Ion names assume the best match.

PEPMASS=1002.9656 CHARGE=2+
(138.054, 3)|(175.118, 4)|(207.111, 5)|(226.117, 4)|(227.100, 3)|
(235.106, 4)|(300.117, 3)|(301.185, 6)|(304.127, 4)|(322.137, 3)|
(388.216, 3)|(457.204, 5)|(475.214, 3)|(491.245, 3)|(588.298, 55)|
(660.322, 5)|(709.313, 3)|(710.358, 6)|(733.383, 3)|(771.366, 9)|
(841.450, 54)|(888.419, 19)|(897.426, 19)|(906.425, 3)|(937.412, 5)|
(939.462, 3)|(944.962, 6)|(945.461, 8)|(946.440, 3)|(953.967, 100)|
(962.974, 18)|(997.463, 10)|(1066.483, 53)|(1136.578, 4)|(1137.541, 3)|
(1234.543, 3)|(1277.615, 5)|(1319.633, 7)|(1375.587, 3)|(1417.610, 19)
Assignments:
y4: 491.245
y5 +P: 588.298
y7 +PR: 841.450
y10 +PES[Phospho]: 1234.543
b8: 771.366
b10 +PE: 997.463
b13 +S[Phospho]PR: 1417.610
b13++: 709.313
b17++: 937.412
b11-H3PO4: 1066.483
b13-H3PO4: 1319.633
b13-H3PO4++: 660.322
b17-H3PO4++: 888.419
precursor-H3PO4++: 953.967
PE internal: 227.100
PPFD internal: 457.204
PRPPFD internal: 710.358
Ranking:
1) SGQASPSRPES[Phospho]PRPPFDL (0.90)
Intensity explained: 75% | Backbone bonds with an ion: 6 of 17 | Measured neutral mass: 2003.917 Da

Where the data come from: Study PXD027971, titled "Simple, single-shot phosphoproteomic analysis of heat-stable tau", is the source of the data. Species listed for the study: Macaca mulatta and Rattus norvegicus. Sample conditions: material: dorsolateral prefrontal cortex; time: 25.3 years of age; age group: aged; extract: heat-stable fraction, TiO2 phosphopeptide enrichment. For digestion, trypsin was used. For these measurements the instrument was Q Exactive.